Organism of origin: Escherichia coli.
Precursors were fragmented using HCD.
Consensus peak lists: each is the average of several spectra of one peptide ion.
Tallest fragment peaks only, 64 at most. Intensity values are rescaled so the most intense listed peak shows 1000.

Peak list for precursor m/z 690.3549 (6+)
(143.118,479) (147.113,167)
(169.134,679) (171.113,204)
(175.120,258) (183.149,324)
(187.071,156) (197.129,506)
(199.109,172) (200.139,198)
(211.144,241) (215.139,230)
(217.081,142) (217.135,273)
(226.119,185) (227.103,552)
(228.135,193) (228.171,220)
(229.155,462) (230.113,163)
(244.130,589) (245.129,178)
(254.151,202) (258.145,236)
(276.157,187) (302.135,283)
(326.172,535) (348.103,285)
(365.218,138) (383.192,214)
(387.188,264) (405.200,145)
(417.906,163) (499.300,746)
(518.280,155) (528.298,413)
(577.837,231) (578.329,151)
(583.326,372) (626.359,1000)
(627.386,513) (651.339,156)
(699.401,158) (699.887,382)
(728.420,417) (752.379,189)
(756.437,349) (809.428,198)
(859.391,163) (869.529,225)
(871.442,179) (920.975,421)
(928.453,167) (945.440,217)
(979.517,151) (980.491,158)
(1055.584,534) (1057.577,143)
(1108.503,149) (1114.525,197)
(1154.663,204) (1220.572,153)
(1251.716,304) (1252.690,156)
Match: GLDSNKDQSYFLYTLSHEQIAQSLFPVGELEKPQVR
Chance of being right: 90%
Modifications: none
Elemental formula: C186H286N48O59
Calculated monoisotopic mass: 4136.0855 Da
Explained intensity: 39%
Bond coverage: 12 of 35
Organism: Escherichia coli
Order taken from the database: G1-L2, D3-S9, F11-L24, G28-E29, P33-V35
Fragment annotation:
(143.118,479)(a2+) (147.113,167)(unassigned)
(169.134,679)(unassigned) (171.113,204)(b2+)
(175.120,258)(y1+) (183.149,324)(unassigned)
(187.071,156)(unassigned) (197.129,506)(unassigned)
(199.109,172)(unassigned) (200.139,198)(unassigned)
(211.144,241)(unassigned) (215.139,230)(unassigned)
(217.081,142)(unassigned) (217.135,273)(unassigned)
(226.119,185)(unassigned) (227.103,552)(unassigned)
(228.135,193)(unassigned) (228.171,220)(unassigned)
(229.155,462)(unassigned) (230.113,163)(unassigned)
(244.130,589)(unassigned) (245.129,178)(unassigned)
(254.151,202)(int(PVG)) (258.145,236)(a3+)
(276.157,187)(unassigned) (302.135,283)(unassigned)
(326.172,535)(unassigned) (348.103,285)(unassigned)
(365.218,138)(unassigned) (383.192,214)(int(PVGE))
(387.188,264)(unassigned) (405.200,145)(unassigned)
(417.906,163)(y11+++) (499.300,746)(y4+)
(518.280,155)(unassigned) (528.298,413)(y9++)
(577.837,231)(y10++) (578.329,151)(y10++ M+1)
(583.326,372)(unassigned) (626.359,1000)(y11++)
(627.386,513)(y5+) (651.339,156)(unassigned)
(699.401,158)(unassigned) (699.887,382)(y12++)
(728.420,417)(unassigned) (752.379,189)(unassigned)
(756.437,349)(y6+) (809.428,198)(unassigned)
(859.391,163)(unassigned) (869.529,225)(y7+)
(871.442,179)(unassigned) (920.975,421)(unassigned)
(928.453,167)(unassigned) (945.440,217)(b9+)
(979.517,151)(unassigned) (980.491,158)(unassigned)
(1055.584,534)(y9+) (1057.577,143)(unassigned)
(1108.503,149)(b10+) (1114.525,197)(unassigned)
(1154.663,204)(y10+) (1220.572,153)(unassigned)
(1251.716,304)(y11+) (1252.690,156)(unassigned)